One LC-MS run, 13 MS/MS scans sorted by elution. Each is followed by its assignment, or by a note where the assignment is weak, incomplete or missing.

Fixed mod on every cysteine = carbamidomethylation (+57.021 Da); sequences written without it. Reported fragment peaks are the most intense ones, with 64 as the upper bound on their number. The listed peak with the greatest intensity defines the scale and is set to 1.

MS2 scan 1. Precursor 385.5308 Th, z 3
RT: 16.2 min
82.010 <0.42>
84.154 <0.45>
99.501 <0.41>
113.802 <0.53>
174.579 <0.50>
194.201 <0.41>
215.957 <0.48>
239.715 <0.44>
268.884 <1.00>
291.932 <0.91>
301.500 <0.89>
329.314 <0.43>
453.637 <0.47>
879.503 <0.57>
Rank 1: EFAFNTNRR, 0.35
Neutral mass: 1153.571 Da
Labelled peaks: none made

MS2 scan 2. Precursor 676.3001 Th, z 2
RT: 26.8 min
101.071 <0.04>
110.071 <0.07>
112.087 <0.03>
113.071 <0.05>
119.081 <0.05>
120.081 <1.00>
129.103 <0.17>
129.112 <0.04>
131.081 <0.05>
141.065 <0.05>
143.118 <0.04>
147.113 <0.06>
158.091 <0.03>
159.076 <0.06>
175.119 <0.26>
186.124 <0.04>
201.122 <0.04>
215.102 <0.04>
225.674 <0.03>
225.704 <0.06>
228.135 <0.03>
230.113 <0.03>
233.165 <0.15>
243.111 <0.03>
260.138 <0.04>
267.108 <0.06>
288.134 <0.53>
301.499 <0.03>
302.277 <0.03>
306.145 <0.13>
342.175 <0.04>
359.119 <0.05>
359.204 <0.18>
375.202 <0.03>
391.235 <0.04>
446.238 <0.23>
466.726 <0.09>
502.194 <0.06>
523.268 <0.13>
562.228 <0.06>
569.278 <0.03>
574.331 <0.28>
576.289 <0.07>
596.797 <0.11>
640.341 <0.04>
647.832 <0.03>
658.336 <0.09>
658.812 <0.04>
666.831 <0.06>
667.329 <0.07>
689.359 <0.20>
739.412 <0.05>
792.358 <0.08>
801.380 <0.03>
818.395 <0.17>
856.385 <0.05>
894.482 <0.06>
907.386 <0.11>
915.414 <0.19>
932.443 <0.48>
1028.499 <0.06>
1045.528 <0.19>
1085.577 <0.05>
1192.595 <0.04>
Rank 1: not identified
Neutral mass: 1350.586 Da

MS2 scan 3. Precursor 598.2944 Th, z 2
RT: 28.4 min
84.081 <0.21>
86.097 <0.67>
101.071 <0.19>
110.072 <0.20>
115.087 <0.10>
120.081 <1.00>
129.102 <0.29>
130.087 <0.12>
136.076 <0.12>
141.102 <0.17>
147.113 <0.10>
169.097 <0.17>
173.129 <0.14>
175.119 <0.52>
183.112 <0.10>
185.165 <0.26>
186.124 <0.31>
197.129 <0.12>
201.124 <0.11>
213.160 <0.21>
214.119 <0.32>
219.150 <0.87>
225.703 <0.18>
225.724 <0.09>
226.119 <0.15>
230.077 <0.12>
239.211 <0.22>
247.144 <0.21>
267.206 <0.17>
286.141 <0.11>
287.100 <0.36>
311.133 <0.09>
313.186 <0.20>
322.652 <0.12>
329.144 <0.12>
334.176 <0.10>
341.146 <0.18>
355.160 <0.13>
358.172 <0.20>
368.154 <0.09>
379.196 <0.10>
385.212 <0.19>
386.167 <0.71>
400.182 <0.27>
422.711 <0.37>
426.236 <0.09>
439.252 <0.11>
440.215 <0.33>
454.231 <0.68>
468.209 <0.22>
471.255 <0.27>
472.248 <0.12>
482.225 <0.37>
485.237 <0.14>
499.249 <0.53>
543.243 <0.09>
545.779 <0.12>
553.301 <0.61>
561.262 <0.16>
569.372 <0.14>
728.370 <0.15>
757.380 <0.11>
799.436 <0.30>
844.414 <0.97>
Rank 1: not identified
Neutral mass: 1194.574 Da

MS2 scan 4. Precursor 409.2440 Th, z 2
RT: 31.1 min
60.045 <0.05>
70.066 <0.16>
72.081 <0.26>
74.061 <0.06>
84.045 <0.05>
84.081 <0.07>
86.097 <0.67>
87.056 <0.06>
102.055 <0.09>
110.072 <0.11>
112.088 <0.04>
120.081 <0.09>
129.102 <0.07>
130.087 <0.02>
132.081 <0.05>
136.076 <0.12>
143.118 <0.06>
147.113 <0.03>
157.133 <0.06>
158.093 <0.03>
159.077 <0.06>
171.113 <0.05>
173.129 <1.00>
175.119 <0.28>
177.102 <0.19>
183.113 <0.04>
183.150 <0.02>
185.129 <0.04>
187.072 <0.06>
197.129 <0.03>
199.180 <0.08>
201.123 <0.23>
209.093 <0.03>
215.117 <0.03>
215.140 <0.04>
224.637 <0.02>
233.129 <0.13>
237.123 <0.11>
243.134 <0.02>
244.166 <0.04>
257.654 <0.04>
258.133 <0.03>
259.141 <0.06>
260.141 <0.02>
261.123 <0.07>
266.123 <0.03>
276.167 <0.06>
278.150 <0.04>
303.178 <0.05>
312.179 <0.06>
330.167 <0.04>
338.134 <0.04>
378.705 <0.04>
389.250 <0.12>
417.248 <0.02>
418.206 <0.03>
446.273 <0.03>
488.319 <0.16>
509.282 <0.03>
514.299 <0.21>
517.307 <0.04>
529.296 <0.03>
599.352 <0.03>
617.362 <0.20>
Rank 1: SLEVITR, 0.80
Neutral mass: 816.473 Da
Labelled peaks:
175.12  y1
276.17  y2
389.25  y3
488.32  y4
617.36  y5
201.12  b2
330.17  b3
158.09  y1-NH3
259.14  y2-NH3
599.35  y5-H2O
183.11  b2-H2O
60.05  a1
173.13  a2
197.13  int. IT-H2O
215.14  int. IT
243.13  int. LE
72.08  V immonium
74.06  T immonium
84.05  E-H2O immonium
86.10  L/I immonium
102.06  E immonium
112.09  R-NH3 immonium

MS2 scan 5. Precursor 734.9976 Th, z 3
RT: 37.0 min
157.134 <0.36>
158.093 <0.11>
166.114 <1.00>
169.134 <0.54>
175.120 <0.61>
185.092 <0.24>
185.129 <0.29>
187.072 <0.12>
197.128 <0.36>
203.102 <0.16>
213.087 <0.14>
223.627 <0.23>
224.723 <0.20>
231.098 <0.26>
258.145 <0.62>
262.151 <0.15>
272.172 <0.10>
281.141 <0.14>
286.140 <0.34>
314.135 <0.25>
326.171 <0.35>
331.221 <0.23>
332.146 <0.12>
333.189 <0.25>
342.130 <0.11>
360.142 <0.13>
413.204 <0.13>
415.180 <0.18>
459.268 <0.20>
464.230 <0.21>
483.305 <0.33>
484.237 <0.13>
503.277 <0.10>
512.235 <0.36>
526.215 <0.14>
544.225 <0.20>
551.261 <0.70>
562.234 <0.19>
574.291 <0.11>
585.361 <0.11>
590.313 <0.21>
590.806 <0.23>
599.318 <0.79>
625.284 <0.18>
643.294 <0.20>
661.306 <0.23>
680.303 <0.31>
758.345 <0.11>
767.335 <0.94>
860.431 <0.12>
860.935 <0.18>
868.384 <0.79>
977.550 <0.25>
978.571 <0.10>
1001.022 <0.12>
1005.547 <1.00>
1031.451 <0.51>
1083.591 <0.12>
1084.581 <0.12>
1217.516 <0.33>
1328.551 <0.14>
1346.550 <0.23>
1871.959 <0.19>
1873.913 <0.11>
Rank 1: no confident match
Neutral mass: 2201.971 Da

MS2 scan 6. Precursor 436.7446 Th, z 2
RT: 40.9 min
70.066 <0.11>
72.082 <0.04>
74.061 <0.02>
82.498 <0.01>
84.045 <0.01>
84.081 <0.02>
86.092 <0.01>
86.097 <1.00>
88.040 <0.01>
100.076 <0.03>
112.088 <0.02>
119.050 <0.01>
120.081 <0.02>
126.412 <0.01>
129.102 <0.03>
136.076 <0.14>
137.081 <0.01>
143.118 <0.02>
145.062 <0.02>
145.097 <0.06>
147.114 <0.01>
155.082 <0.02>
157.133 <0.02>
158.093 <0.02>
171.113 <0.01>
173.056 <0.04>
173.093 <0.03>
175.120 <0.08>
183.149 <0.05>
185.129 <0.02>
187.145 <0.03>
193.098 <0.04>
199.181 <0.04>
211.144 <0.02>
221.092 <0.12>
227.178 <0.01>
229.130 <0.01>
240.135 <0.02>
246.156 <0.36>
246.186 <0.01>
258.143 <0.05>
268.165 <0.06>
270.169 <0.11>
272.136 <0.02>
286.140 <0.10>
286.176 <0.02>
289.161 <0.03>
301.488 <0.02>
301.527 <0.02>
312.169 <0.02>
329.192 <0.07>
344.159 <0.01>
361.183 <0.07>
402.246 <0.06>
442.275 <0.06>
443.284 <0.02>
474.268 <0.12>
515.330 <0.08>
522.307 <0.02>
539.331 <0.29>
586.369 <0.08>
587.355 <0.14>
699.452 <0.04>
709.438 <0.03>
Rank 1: DGLLLDAR, 0.85
Precursor error: -1.9 ppm
Neutral mass: 871.475 Da
Labelled peaks:
175.12  y1
246.16  y2
361.18  y3
474.27  y4
587.36  y5
173.06  b2
286.14  b3
158.09  y1-NH3
229.13  y2-NH3
344.16  y3-NH3
88.04  a1
145.06  a2
258.14  a3
143.12  int. GL-CO
171.11  int. GL
199.18  int. LL-CO
227.18  int. LL
86.10  L/I immonium
112.09  R-NH3 immonium
Likely interfering peptide: ATLALLNR (2+), giving b2 173.09, b3 286.18, y2 289.16, y3 402.25, y4 515.33, y5 586.37, y6 699.45

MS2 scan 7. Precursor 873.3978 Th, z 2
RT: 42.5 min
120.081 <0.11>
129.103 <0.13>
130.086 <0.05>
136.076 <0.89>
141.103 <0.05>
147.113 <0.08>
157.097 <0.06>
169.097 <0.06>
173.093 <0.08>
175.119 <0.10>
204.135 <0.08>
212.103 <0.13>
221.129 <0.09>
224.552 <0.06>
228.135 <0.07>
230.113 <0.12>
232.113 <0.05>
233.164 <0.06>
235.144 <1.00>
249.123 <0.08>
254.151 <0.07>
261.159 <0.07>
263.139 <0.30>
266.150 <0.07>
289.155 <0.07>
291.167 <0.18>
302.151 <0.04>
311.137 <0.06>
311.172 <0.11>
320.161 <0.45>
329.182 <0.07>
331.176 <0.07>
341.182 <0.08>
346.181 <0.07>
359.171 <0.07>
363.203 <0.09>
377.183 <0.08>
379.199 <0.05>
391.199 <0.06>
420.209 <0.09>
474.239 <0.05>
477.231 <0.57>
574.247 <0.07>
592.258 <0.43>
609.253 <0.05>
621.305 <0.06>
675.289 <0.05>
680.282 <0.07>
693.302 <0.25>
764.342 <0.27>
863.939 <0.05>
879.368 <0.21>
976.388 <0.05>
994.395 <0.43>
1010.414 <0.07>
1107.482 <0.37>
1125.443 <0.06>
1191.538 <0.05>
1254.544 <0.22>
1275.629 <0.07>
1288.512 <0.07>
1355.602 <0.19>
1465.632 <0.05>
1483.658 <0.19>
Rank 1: no peptide assigned
Neutral mass: 1744.781 Da

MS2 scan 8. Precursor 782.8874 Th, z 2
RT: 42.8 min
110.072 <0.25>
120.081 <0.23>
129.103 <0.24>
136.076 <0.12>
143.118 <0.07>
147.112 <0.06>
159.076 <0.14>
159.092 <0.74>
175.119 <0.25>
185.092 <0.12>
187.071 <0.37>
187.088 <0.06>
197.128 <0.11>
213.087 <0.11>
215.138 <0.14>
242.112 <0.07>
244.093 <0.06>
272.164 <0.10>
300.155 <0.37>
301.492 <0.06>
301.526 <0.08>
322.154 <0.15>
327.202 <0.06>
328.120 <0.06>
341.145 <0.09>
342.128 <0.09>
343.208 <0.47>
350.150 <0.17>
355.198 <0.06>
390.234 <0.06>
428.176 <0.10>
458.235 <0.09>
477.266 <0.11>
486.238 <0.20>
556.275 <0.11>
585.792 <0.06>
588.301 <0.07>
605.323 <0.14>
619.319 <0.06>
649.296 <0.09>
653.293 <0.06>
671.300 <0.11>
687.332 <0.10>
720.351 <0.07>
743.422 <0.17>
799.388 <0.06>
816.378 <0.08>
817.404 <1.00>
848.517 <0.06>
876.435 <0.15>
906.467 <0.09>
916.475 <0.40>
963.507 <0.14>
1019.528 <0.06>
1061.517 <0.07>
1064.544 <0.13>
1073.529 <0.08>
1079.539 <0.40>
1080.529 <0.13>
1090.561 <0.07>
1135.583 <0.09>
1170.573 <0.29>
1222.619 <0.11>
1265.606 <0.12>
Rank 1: none found
Neutral mass: 1563.760 Da

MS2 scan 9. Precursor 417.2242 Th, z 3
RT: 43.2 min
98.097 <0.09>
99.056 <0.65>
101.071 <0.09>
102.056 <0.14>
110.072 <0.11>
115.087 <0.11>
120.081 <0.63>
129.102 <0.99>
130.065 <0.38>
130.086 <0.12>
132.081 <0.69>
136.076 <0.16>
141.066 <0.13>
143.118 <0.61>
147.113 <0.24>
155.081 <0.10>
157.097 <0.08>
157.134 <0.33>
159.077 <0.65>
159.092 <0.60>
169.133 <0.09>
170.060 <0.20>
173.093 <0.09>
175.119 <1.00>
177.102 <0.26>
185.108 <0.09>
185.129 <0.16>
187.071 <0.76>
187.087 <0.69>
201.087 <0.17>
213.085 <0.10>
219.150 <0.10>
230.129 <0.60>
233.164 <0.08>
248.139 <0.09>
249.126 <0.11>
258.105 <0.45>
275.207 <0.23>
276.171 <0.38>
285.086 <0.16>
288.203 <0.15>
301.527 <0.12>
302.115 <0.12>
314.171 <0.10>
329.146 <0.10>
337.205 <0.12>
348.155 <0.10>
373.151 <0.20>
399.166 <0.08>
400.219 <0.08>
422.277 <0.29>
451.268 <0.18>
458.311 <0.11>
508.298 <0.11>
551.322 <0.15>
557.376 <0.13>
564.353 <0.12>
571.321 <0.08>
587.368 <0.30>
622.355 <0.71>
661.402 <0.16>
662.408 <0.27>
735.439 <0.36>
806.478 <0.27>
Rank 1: unidentified
Neutral mass: 1248.651 Da

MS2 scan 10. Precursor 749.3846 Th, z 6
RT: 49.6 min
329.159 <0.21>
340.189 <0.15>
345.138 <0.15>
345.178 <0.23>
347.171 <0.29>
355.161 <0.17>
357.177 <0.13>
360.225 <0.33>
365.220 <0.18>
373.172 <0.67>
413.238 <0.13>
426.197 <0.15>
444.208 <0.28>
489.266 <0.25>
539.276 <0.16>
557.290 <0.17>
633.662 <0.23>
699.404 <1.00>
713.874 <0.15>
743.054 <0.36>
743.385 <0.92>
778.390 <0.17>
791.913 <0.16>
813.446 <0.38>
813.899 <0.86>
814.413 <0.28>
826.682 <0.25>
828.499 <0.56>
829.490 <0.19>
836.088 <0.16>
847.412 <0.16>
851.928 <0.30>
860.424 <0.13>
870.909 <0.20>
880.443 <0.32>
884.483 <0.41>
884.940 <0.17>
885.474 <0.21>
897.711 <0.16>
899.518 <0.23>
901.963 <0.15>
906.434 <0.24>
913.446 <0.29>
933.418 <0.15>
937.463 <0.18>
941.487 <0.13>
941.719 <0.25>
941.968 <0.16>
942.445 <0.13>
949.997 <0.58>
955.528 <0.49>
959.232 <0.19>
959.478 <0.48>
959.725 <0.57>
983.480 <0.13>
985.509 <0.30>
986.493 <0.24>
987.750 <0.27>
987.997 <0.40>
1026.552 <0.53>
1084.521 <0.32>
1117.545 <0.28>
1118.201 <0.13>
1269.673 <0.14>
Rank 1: unassigned
Neutral mass: 4490.264 Da

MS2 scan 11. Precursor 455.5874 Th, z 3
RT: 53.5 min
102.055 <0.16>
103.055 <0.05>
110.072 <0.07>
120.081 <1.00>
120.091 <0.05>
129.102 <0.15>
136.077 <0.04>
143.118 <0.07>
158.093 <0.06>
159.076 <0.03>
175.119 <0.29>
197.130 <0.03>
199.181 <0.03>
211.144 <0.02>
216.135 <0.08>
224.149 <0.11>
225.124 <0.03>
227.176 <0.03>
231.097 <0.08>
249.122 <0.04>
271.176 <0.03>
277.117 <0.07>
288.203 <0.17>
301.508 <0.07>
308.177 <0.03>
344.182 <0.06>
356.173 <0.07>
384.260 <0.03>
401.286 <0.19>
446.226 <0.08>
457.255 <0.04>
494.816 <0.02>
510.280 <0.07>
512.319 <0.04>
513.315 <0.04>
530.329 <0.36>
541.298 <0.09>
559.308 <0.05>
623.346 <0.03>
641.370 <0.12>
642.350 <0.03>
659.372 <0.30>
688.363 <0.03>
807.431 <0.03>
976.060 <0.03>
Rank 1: SKTELFEELLR, 0.98
Precursor error: +4.1 ppm
Neutral mass: 1363.740 Da
Labelled peaks:
175.12  y1
288.20  y2
401.29  y3
530.33  y4
659.37  y5
216.14  b2
446.23  b4
559.31  b5
158.09  y1-NH3
271.18  y2-NH3
384.26  y3-NH3
512.32  y4-H2O
642.35  y5-NH3
541.30  b5-H2O
688.36  b6-H2O
199.18  int. LL-CO
227.18  int. LL
231.10  int. TE
249.12  int. FE-CO
277.12  int. FE
344.18  int. TEL
102.06  E immonium
120.08  F immonium

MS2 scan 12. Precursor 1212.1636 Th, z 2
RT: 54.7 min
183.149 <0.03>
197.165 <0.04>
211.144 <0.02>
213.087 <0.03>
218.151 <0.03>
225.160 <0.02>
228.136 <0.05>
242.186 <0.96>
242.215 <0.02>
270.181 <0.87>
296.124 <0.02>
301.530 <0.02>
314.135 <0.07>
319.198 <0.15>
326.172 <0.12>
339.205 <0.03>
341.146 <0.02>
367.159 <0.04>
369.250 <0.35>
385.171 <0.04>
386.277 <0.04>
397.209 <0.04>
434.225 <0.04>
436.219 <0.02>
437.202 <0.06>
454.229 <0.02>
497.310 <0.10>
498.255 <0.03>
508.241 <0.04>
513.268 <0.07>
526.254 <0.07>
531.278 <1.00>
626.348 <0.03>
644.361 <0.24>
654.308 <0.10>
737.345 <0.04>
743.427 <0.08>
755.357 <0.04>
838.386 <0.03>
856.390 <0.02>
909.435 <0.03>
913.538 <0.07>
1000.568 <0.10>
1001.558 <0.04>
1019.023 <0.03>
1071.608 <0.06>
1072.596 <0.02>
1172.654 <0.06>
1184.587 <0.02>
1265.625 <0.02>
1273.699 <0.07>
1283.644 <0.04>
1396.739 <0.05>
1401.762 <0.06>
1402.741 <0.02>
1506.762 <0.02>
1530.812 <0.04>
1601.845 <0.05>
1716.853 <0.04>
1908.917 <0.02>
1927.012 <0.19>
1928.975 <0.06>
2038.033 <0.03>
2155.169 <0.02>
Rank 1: none found
Neutral mass: 2422.313 Da

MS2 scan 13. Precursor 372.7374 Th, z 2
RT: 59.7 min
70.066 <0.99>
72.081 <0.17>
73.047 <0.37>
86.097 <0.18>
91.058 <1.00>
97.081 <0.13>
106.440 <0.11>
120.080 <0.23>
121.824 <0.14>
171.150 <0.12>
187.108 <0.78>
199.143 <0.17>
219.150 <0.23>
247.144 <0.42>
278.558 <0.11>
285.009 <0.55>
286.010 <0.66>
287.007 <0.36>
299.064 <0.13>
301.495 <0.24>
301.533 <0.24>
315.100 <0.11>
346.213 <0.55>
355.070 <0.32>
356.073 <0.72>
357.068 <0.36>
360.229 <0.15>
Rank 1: no peptide assigned
Neutral mass: 743.460 Da

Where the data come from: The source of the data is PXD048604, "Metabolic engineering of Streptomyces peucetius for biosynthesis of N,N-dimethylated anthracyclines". The sample was obtained from Streptomyces peucetius subsp. caesius. Proteins were cut into peptides with trypsin. Fragmentation was carried out by HCD, with Q Exactive HF as the instrument.